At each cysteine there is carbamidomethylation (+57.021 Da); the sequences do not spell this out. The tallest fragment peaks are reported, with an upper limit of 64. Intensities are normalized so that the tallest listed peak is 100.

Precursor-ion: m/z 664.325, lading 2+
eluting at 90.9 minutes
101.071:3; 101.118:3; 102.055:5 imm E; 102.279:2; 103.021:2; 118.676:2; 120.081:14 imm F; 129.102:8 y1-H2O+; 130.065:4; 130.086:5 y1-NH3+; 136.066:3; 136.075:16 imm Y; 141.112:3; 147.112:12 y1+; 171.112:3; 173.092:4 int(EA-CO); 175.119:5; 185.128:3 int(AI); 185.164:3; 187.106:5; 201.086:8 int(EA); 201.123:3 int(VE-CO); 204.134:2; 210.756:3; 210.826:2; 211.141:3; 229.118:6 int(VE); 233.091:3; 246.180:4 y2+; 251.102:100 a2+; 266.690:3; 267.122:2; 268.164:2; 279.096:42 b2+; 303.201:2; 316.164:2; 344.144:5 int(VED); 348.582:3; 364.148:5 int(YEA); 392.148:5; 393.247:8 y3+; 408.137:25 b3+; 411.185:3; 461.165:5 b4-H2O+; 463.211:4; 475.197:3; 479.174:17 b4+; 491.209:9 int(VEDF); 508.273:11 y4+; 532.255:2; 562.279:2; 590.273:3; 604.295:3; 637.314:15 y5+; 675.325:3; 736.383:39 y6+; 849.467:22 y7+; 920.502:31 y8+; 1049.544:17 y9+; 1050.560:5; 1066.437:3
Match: DYEAIVEDFVK (confidence 99%)
Modified residues: none
Calculated monoisotopic mass: 1326.6343 Da
Intensity explained: 81%
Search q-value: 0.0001
Residues the ladder does not order: D1-Y2

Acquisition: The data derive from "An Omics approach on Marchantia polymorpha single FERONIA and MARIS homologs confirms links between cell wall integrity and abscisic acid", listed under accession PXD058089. Sampled organism(s): Marchantia polymorpha. Experimental condition: run type: fraction series; material: thallus with rhizoids; pooled conditions: Tak-1, Tak-2, Mpfer-1, Mpmri-1; extract: strong cation exchange fractionation; fraction: SCX fraction 6. Proteolysis: trypsin. MS2 spectra: HCD, acquired on Q Exactive Plus.